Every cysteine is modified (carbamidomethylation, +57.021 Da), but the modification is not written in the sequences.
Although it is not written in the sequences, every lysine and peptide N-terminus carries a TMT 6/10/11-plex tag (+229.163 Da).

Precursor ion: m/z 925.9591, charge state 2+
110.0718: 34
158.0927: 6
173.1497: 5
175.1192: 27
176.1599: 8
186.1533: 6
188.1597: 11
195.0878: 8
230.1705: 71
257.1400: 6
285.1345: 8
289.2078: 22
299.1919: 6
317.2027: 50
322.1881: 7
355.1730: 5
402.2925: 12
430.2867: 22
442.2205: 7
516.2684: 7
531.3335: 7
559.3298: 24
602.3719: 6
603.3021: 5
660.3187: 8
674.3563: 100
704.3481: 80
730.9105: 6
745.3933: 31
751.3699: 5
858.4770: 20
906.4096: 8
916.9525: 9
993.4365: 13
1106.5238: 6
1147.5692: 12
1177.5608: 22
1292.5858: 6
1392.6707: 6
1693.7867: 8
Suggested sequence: SLEDALSSDTSGHFR
Confidence: 99%
Next best: n/a
Molecular formula: C75[13C]4H124N21[15N]O29 | Monoisotopic mass: 1849.9009 Da | Mass error: +1.5 ppm | Measured neutral mass: 1849.904 Da | Order not fixed by the main ion series: S8-D9
Labelled peaks:
imm. H: 110.0718
y1-NH3: 158.0927
y1: 175.1192
internal GH: 195.0878
whole tag: 230.1705
internal HF-CO: 257.1400
internal HF: 285.1345
a1: 289.2078
b1: 317.2027
y2: 322.1881
a2: 402.2925
b2: 430.2867
y3-NH3: 442.2205
y4: 516.2684
a3: 531.3335
b3: 559.3298
y5: 603.3021
b4: 674.3563
y6: 704.3481
b5: 745.3933
b6: 858.4770
y8: 906.4096
precursor-H2O²⁺: 916.9525
y9: 993.4365
y10: 1106.5238
b9: 1147.5692
y11: 1177.5608
y12: 1292.5858
b12: 1392.6707

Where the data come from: The origin of the sample is Mus musculus. Experimental condition: strain: C57BL/6 background; material: tibialis anterior muscle; health: mixed: healthy and Duchenne muscular dystrophy models; time: 16 weeks of age; multiplexed genotypes: wild type, mdx, mdx52 (3 mice each); fraction: IEF fraction 43. Peptides were generated by digestion with trypsin. Spectra from Q Exactive, fragmentation method HCD.